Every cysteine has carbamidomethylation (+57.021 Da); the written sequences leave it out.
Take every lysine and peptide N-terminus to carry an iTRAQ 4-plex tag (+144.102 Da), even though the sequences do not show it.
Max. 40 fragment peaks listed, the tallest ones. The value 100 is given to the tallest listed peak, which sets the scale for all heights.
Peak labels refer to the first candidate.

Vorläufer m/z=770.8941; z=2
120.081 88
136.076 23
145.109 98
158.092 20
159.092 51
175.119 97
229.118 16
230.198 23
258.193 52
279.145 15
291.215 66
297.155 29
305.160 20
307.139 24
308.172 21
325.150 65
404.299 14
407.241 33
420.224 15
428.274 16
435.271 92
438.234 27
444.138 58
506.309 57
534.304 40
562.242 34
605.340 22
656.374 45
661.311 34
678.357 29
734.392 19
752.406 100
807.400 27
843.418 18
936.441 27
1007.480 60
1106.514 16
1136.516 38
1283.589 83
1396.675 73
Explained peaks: [(120.081, "imm(F)"), (145.109, "tag ion"), (158.092, "y1-NH3"), (175.119, "y1"), (229.118, "int. DL"), (230.198, "a1"), (258.193, "b1"), (305.160, "y2-NH3"), (435.271, "y3"), (506.309, "a3"), (534.304, "b3"), (605.340, "b4"), (678.357, "y5"), (807.400, "y6"), (936.441, "y7"), (1007.480, "y8"), (1106.514, "b8"), (1136.516, "y9"), (1283.589, "y10")]
Possible identities:
  LFEAEEQDLFR [0.99]
Mods: only the fixed ones
Theoretical neutral mass: 1539.7691 Da
Precursor mass error: +2.9 ppm
Share of listed intensity explained: 54%
Cleavages seen: 8 of 10
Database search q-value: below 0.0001
Taxon: Mus musculus
Neutral mass: 1539.774 Da

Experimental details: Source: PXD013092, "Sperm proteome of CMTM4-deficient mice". The analysed material came from Mus musculus. Conditions of this sample: material: sperm; itraq mix: Cmtm4 knockout and wild type. Cleavage enzyme: trypsin. The data come from Q Exactive.